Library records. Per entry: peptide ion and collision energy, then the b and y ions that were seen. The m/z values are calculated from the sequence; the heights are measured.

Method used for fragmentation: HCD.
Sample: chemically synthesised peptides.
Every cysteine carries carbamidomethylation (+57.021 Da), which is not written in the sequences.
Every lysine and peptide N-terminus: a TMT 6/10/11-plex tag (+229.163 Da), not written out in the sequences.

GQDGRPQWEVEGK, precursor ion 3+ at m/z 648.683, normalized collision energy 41
287.192|15 b1+
372.204|16 b5++
376.276|24 y1+
415.250|21 b2+
433.297|65 y2+
484.759|5 b7++
530.277|100 b3+
562.340|62 y3+
577.799|5 b8++
587.299|22 b4+
601.324|3 y8++
642.320|31 b9++
661.408|49 y4+
691.854|6 b10++
707.886|64 y10++
743.400|6 b5+
756.376|14 b11++
765.399|6 y11++
784.886|5 b12++
790.451|32 y5+
840.453|5 b6+
976.530|22 y6+
1104.589|3 y7+
1201.641|19 y8+
1283.633|7 b9+
1511.744|4 b11+

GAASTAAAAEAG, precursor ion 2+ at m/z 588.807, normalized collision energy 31
147.076|15 y2+
276.119|7 y3+
429.266|11 b3+
516.298|11 b4+
617.346|26 b5+
688.383|81 b6+
759.420|100 b7+
830.457|96 b8+
901.494|37 b9+
1030.537|7 b10+

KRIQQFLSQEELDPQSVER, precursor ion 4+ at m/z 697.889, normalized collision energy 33
175.119|12 y1+
294.218|1 b1++
304.162|3 y2+
358.190|33 y6++
403.230|4 y3+
415.704|3 y7++
420.604|5 b6+++
458.299|6 b7+++
487.310|9 b8+++
490.262|17 y4+
492.840|2 b4++
529.996|10 b9+++
556.869|4 b5++
573.010|27 b10+++
601.288|4 y10++
616.024|21 b11+++
618.321|10 y5+
630.403|11 b6++
653.719|1 b12+++
686.945|23 b7++
692.061|9 b13+++
715.373|100 y6+
730.461|21 b8++
794.490|23 b9++
830.400|18 y7+
859.012|25 b10++
923.533|31 b11++
943.484|8 y8+
980.075|2 b12++
1037.589|15 b13++
1072.527|4 y9+
1201.570|2 y10+

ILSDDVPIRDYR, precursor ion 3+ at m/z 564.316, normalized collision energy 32
175.119|5 y1+
338.182|100 y2+
343.254|7 b1+
410.227|5 y6++
456.338|4 b2+
459.761|85 y7++
517.275|13 y8++
619.869|3 b9++
658.397|14 b4+
674.846|3 y11++
677.382|99 b10++
758.914|2 b11++
773.424|62 b5+
819.447|1 y6+
872.493|5 b6+

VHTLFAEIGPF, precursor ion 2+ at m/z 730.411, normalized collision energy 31
166.086|4 y1+
263.139|100 y2+
320.160|45 y3+
329.239|3 b1+
414.252|15 b5++
433.245|5 y4+
449.771|17 b6++
466.298|6 b2+
514.292|34 b7++
567.345|9 b3+
570.834|2 b8++
599.345|3 b9++
680.429|15 b4+
827.498|11 b5+
898.535|9 b6+
1027.577|23 b7+
1140.661|8 b8+
1197.683|7 b9+

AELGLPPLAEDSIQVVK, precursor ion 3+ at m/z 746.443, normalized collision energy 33
376.276|35 y1+
430.250|2 b2+
475.344|56 y2+
543.334|2 b3+
573.832|1 y8++
574.413|30 y3+
600.355|13 b4+
702.471|37 y4+
713.440|100 b5+
762.945|11 y12++
810.492|4 b6+
815.555|5 y5+
902.587|3 y6+
1017.614|4 y7+
1020.629|10 b8+
1091.666|7 b9+
1146.657|3 y8+
1217.694|2 y9+
1220.709|3 b10+
1335.736|5 b11+
1422.768|3 b12+
1535.852|2 b13+